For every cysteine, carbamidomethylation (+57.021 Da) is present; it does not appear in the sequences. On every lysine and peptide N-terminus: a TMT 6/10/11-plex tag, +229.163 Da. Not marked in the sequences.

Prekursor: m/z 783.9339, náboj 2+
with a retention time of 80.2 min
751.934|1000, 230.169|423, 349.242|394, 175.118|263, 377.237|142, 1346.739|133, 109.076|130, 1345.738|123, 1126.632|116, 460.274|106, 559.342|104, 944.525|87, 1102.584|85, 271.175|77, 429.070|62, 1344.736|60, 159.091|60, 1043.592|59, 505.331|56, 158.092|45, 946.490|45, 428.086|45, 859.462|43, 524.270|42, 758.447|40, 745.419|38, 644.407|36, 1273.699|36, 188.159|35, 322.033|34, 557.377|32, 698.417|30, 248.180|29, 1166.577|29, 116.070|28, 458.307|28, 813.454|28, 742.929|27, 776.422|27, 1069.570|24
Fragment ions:
175.118,y1
458.307,y4
557.377,y5
644.407,y6
758.447,y7
944.525,y8
1043.592,y9
377.237,b1
524.270,b2
1166.577,b8
158.092,y1-NH3
271.175,y2-NH3
1126.632,y10-CH4SO
460.274,b2-CH4SO
559.342,b3-CH4SO
745.419,b4-CH4SO
859.462,b5-CH4SO
946.490,b6-CH4SO
1102.584,b8-CH4SO
349.242,a1
751.934,p-CH4SO 2+
159.091,imm(W)
230.169,cleaved tag
Candidate sequences:
* FM[Oxidation]VWNSVGIIR, 99%
Modifications: oxidation on M2
Chemical formula: C70[13C]4H116N17[15N]O17S
Theoretical neutral mass: 1565.8591 Da
Matched intensity: 78%
Backbone bonds with an ion: 9 of 10
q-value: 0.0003
From protein: WD repeat and HMG-box DNA-binding protein 1 (Wdhd1, P59328)
Residues: 439-449
Species: Mus musculus

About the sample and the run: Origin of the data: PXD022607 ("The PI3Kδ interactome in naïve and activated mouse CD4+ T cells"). The sample comes from Mus musculus. Sample details: material: CD4+ T cell blasts; extract: streptavidin affinity purification; mixed: p110δ-AviTag vs control pull-down, unstimulated vs TCR-stimulated. Protein cleavage by trypsin. Measured on Q Exactive Plus (HCD).